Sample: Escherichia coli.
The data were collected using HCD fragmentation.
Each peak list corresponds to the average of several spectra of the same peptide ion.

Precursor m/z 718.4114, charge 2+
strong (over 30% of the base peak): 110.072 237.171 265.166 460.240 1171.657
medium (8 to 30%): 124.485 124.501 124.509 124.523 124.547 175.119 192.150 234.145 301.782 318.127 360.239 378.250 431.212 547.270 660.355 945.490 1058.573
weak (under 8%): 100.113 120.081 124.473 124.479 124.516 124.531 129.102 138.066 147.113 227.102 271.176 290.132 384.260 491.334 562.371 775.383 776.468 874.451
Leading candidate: HI[Methyl]LIAVDLSPESK
Conf.: 0.99
Alternative assignments: nothing close
Modifications: methylation on I2
Calculated mass: 1434.8082 Da
Protein match: Universal stress protein A (uspA, P0AED0)
Position in protein: 5-17
Taxon: Escherichia coli
Fragment ions: imm. H at 110.07 | y1-H2O at 129.10 | y1 at 147.11 | internal-PE at 227.10 | y2 at 234.15 | a2 at 237.17 | b2 at 265.17 | b3-H2O at 360.24 | b3 at 378.25 | y4 at 460.24 | b4 at 491.33 | y5 at 547.27 | b5 at 562.37 | y6 at 660.36 | y7 at 775.38 | b7 at 776.47 | y8 at 874.45 | y9 at 945.49 | y10 at 1058.57 | y11 at 1171.66